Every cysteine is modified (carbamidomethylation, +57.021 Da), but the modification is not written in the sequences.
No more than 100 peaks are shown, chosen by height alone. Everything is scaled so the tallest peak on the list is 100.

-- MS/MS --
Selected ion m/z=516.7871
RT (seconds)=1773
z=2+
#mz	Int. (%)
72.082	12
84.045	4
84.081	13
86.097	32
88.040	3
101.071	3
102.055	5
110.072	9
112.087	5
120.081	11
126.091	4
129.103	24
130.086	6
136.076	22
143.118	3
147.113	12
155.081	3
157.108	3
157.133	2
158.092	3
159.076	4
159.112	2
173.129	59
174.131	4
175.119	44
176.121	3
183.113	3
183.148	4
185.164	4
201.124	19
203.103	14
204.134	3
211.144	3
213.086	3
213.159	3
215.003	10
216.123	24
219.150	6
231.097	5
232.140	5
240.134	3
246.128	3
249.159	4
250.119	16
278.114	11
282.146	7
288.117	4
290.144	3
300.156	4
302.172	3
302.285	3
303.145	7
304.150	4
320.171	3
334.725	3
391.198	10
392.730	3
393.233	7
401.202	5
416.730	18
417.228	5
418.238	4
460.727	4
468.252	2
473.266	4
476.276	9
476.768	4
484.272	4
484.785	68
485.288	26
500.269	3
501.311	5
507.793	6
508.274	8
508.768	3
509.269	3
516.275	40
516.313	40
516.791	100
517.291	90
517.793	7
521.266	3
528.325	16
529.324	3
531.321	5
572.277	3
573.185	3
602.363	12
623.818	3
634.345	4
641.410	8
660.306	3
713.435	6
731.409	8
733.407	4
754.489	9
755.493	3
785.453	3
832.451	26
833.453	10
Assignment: SITEALKDR
Assignment confidence: near certain
Chemical formula: C43H77N13O16
Calculated mass: 1031.5611 Da
Error: -1.4 ppm
Cleavages seen: 8 of 8
Protein match: C2 domain-containing protein (Esi_0008_0201, D7G742)
Residues: 109-117
Peaks accounted for:
m/z 516.79: p^2
m/z 517.29: p^2 iso1
m/z 173.13: a2
m/z 175.12: y1
m/z 86.10: Imm-L/I
m/z 832.45: y7
m/z 201.12: b2
m/z 416.73: y7^2
m/z 84.08: Imm-K-NH3
m/z 602.36: y5
m/z 833.45: y7 iso1
m/z 731.41: y6
m/z 508.27: p-NH3^2
m/z 517.79: p^2 iso2
m/z 531.32: y4
m/z 102.06: Imm-E
m/z 417.23: y7^2 iso1
m/z 112.09: Imm-R-NH3
m/z 418.24: y3
m/z 473.27: y8^2
m/z 84.05: Imm-E-H2O
m/z 174.13: a2 iso1
m/z 157.11: y1-H2O
m/z 176.12: y1 iso1
m/z 158.09: y1-NH3
m/z 290.14: y2
m/z 183.11: b2-H2O
m/z 302.17: b3
m/z 88.04: Imm-D

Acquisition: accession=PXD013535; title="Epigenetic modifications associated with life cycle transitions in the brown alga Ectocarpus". The sample originates from Ectocarpus siliculosus. Sample details: strain: Ec32; material: histones from isolated nuclei; extract: acid-extracted histones, SDS-PAGE gel band, protease digest. Proteins were digested with trypsin. Instrument = Q Exactive HF-X; fragmentation = HCD.